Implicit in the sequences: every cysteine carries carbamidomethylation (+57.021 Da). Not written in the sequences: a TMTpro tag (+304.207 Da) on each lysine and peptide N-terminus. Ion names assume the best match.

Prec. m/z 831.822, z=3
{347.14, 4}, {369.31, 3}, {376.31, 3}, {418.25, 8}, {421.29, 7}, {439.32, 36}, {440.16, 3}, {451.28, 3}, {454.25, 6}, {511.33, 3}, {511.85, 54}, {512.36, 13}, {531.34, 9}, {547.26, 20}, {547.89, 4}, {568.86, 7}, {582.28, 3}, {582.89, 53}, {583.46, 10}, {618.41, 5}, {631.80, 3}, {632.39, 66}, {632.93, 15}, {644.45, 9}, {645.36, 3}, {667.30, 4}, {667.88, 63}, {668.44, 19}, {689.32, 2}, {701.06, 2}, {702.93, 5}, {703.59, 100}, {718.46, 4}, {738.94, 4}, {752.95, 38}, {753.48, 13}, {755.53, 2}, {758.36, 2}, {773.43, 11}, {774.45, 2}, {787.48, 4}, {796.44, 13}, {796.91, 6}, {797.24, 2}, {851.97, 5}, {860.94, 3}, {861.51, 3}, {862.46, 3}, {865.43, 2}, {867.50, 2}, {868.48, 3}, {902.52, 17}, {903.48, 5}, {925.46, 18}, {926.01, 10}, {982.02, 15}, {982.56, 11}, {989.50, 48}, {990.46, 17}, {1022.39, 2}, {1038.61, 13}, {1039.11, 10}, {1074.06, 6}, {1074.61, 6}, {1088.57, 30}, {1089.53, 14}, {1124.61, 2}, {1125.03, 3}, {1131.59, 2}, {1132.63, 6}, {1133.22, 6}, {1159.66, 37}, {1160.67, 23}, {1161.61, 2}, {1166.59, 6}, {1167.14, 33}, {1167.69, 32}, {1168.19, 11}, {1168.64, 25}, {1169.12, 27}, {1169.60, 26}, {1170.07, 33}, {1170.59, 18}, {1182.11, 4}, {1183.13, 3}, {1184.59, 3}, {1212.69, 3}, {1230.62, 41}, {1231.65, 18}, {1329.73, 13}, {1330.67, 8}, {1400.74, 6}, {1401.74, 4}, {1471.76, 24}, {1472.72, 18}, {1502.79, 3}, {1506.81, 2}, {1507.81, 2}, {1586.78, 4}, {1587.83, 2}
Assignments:
703.59 → b9^2+
632.39 → b7^2+
667.88 → b8^2+
511.85 → b4^2+
582.89 → b6^2+
989.50 → y9
1230.62 → y12
752.95 → b10^2+
1159.66 → y11
1088.57 → y10
1471.76 → y15
1160.67 → y11 M+1
547.26 → b5^2+
1231.65 → y12 M+1
925.46 → b13^2+
1472.72 → y15 M+1
990.46 → y9 M+1
902.52 → y8
982.02 → b14^2+
1089.53 → y10 M+1
1038.61 → b15^2+
796.44 → b11^2+
1329.73 → y13
773.43 → y7
644.45 → y6
531.34 → y5
418.25 → y4
1330.67 → y13 M+1
454.25 → b3^2+
1074.06 → b16^2+
1400.74 → y14
903.48 → y8 M+1
347.14 → y3
1586.78 → y16
1401.74 → y14 M+1
860.94 → b12^2+
645.36 → y6 M+1
369.31 → b1^2+
774.45 → y7 M+1
1124.61 → b17^2+
1587.83 → y16 M+1
701.06 → y14^2+
Sequence: KGIDAAVAAVSEELLATAR - 99%
Modified residues: only the fixed ones
Monoisotopic mass: 2492.4459 Da
Cleavages seen: 16 of 18
Source protein: Chaperonin GroEL (groEL, A0A291QDT9)
Taxon: Streptomyces formicae
Observed mass: 2492.444 Da

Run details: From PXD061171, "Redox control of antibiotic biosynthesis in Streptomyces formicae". The analysed material came from Streptomyces formicae. Conditions of this sample: material: whole-cell biomass; medium: SFM agar; time: 5 days growth. Digested with trypsin. Which instrument and fragmentation? Orbitrap Eclipse and CID. Fragment tolerance: 0.5 m/z.